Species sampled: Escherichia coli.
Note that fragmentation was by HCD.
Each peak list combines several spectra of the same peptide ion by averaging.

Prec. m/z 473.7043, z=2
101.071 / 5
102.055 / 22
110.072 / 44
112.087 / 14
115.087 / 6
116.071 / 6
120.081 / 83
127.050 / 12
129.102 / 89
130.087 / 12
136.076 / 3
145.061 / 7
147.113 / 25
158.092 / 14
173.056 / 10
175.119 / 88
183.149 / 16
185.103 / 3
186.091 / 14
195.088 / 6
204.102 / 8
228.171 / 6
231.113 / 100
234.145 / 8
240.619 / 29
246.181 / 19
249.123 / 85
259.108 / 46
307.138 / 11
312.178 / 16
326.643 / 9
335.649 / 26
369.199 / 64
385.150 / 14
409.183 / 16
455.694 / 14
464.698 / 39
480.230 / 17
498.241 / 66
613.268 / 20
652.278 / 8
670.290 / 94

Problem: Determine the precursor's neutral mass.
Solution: 945.394 Da, from (m/z − 1.00728) × 2.

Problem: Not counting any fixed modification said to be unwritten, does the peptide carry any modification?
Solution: None to report.

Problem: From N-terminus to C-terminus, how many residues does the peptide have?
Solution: Its length is 8 residues.

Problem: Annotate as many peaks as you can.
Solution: a1 = 102.055 | imm. H = 110.072 | imm. R-NH3 = 112.087 | imm. F = 120.081 | GD-CO internal = 145.061 | y1-NH3 = 158.092 | GD internal = 173.056 | y1 = 175.119 | GH internal = 195.088 | y4-H2O++ = 240.619 | a2 = 249.123 | b2-H2O = 259.108 | y5++ = 307.138 | y2 = 312.178 | y6-H2O++ = 326.643 | y6++ = 335.649 | y3 = 369.199 | y7++ = 409.183 | prec-H2O++ = 464.698 | y4-H2O = 480.230 | y4 = 498.241 | y5 = 613.268 | y6-H2O = 652.278 | y6 = 670.290

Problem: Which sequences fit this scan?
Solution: EFGDEGHR [very strong, 99%]

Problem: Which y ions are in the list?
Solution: y1, y2, y3, y4, y5, y6 and y7.

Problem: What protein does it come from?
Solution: Hydrogenase-2 small chain (hybO, P69741), residues 246 to 253.

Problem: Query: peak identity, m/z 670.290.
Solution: That peak, m/z 670.290, is y6: the last 6 residues (GDEGHR), charge 1+.